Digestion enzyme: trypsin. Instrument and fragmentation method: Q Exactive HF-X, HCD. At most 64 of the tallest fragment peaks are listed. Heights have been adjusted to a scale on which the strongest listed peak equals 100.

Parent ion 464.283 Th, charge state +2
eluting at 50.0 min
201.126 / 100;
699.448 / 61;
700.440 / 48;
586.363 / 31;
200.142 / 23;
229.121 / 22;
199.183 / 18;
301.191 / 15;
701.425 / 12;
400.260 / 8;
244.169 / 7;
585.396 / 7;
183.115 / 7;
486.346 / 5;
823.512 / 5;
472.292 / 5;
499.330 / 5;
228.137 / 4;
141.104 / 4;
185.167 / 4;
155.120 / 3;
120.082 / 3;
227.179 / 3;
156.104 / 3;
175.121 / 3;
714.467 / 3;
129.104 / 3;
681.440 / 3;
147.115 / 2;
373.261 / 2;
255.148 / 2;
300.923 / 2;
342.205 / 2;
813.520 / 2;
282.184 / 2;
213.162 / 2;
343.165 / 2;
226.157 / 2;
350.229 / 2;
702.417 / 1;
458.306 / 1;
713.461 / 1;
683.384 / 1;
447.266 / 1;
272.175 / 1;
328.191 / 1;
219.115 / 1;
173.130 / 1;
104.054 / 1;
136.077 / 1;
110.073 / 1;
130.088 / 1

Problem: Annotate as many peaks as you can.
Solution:
mz,ion
147.12,y1 +K
244.17,y2 +P
301.19,y3 +G
400.26,y4 +V
499.33,y5 +V
586.36,y6 +S
699.45,y7 +L
350.23,y7^2
229.12,b2 +DI
342.21,b3 +L
129.10,y1-H2O
130.09,y1-NH3
226.16,y2-H2O
681.44,y7-H2O
201.13,a2
199.18,IL-CO internal
227.18,IL internal

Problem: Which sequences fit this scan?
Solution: DILSVVGPK
How sure: secure, 99%
Next best: none